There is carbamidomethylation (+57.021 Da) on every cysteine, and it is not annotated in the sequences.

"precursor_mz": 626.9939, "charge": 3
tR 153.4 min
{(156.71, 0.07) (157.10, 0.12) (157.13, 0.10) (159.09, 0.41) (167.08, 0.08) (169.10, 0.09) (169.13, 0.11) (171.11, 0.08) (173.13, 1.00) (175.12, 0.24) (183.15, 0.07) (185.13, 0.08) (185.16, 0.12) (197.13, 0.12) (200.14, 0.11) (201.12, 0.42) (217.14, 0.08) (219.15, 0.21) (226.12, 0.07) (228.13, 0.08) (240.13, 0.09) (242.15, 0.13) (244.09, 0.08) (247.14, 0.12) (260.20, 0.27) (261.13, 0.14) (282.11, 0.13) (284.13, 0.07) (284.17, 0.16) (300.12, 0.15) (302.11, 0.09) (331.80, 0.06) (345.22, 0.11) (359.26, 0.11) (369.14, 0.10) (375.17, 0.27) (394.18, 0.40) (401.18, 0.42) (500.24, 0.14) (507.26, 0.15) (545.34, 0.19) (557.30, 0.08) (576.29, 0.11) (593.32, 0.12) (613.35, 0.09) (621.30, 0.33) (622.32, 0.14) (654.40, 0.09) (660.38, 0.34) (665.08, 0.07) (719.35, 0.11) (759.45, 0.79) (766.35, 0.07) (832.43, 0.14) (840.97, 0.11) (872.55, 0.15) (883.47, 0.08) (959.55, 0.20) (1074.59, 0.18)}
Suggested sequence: FVM[Oxidation]LNPSDSIVDWVLK - near certain, 99%
Monoisotopic mass: 1877.9597 Da
Precursor mass error: +0.1 ppm
Bonds covered: 11 of 15
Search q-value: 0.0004
Protein match: Fumarate hydratase class I (fumA, Q1LL24)
Protein positions: 174-189
Species: Cupriavidus metallidurans
Residues whose order the peaks leave open: F1-V2, P6-S7, S9-I10, L15-K16
Fragment assignments:
260.20	y2
359.26	y3
545.34	y4
660.38	y5
759.45	y6
959.55	y8
1074.59	y9
247.14	b2
394.18	b3
507.26	b4
621.30	b5
219.15	a2
593.32	a5
282.11	internal PSD-H2O
300.12	internal PSD
375.17	internal M[Oxidation]LN
401.18	internal VDW
159.09	imm(W)

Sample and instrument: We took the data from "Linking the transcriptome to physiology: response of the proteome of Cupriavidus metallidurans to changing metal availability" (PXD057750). The sample under study is from Cupriavidus metallidurans CH34. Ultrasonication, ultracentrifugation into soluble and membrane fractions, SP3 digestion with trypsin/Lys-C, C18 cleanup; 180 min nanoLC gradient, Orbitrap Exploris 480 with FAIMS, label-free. Conditions of this sample: medium: Tris-buffered mineral salt medium with sodium gluconate. Proteins were cut into peptides with trypsin. The fragmentation method was HCD, and the measurements were made on Orbitrap Exploris 480.